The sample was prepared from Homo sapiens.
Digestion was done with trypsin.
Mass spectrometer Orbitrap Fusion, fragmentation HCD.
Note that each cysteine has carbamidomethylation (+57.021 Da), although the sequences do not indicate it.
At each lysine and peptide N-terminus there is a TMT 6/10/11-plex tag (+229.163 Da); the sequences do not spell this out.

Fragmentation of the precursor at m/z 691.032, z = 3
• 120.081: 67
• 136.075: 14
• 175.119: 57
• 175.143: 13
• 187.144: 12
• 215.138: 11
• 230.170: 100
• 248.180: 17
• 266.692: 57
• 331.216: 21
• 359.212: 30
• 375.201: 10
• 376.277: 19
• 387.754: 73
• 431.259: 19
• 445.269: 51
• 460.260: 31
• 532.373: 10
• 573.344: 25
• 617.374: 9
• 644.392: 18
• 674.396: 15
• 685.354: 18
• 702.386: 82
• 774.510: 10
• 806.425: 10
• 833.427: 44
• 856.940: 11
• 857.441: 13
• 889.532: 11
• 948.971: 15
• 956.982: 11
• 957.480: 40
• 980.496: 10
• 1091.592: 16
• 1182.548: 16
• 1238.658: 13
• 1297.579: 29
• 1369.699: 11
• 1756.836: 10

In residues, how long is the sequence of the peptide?
Number of residues: 13.

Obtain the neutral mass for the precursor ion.
2070.074 Da, calculated as (m/z − 1.00728) × 3.

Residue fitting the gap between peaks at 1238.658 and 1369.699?
Observed difference: 131.041. Matching residue: methionine (M). Residue mass: 131.040.

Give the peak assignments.
m/z 175.119: y1
m/z 532.373: y2
m/z 266.692: y2++
m/z 331.216: y3++
m/z 774.510: y4
m/z 387.754: y4++
m/z 889.532: y5
m/z 445.269: y5++
m/z 1091.592: y7
m/z 1238.658: y8
m/z 1369.699: y9
m/z 685.354: y9++
m/z 806.425: y11++
m/z 856.940: y12++
m/z 359.212: b1
m/z 460.260: b2
m/z 573.344: b3
m/z 702.386: b4
m/z 833.427: b5
m/z 980.496: b6
m/z 1182.548: b8
m/z 1297.579: b9
m/z 644.392: y3-NH3
m/z 674.396: a4
m/z 187.144: internal TL-CO
m/z 215.138: internal TL
m/z 120.081: imm F
m/z 230.170: whole tag
m/z 857.441: y12++ isotope

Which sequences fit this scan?
* ETLEMFSDDIEKR - 99%

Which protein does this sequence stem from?
E3 ubiquitin-protein ligase RNF10 (RNF10, Q8N5U6), residues 588 to 600.

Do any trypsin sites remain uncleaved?
The sequence shows 1: after K12.